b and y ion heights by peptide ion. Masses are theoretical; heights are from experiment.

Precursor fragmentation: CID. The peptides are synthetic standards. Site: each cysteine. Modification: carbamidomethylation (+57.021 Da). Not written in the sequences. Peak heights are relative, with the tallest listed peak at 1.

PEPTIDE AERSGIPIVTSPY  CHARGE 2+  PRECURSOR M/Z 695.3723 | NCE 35
(279.134,0.57) (y2)
(357.188,0.01) (b3)
(366.166,0.13) (y3)
(462.269,0.02) (b9++)
(467.214,0.07) (y4)
(512.793,0.01) (b10++)
(556.309,0.08) (b11++)
(566.282,0.09) (y5)
(595.332,0.05) (y11++)
(604.835,0.08) (b12++)
(614.326,0.55) (b6)
(679.366,0.02) (y6)
(711.378,0.02) (b7)
(776.419,0.47) (y7)
(824.462,0.24) (b8)
(923.531,0.40) (b9)
(1024.579,0.22) (b10)
(1033.556,0.01) (y10)
(1111.611,1.00) (b11)

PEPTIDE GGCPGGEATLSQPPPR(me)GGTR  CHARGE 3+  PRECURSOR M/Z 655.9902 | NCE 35
(275.081,0.13) (b3)
(276.167,0.02) (y2)
(377.720,0.02) (y7++)
(426.246,0.23) (y8++)
(429.155,0.02) (b5)
(486.177,0.02) (b6)
(490.275,0.03) (y9++)
(533.791,0.10) (y10++)
(590.333,0.04) (y11++)
(615.219,0.04) (b7)
(640.857,0.10) (y12++)
(676.376,0.09) (y13++)
(686.256,0.02) (b8)
(740.897,0.05) (y14++)
(769.408,0.09) (y15++)
(787.304,0.01) (b9)
(797.918,0.06) (y16++)
(845.902,0.01) (b18++)
(846.445,1.00) (y17++)
(900.388,0.02) (b10)
(987.420,0.01) (b11)
(1115.479,0.04) (b12)

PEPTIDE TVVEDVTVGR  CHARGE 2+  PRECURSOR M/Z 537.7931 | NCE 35
(175.119,0.01) (y1)
(201.123,0.29) (b2)
(232.140,0.09) (y2)
(300.192,0.10) (b3)
(331.209,0.10) (y3)
(388.201,0.06) (y7++)
(429.234,0.09) (b4)
(432.257,0.23) (y4)
(437.735,0.41) (y8++)
(487.269,0.01) (y9++)
(531.325,0.06) (y5)
(544.261,0.03) (b5)
(643.330,0.07) (b6)
(646.352,0.24) (y6)
(744.377,0.04) (b7)
(775.394,0.34) (y7)
(843.446,0.03) (b8)
(874.463,1.00) (y8)
(900.467,0.01) (b9)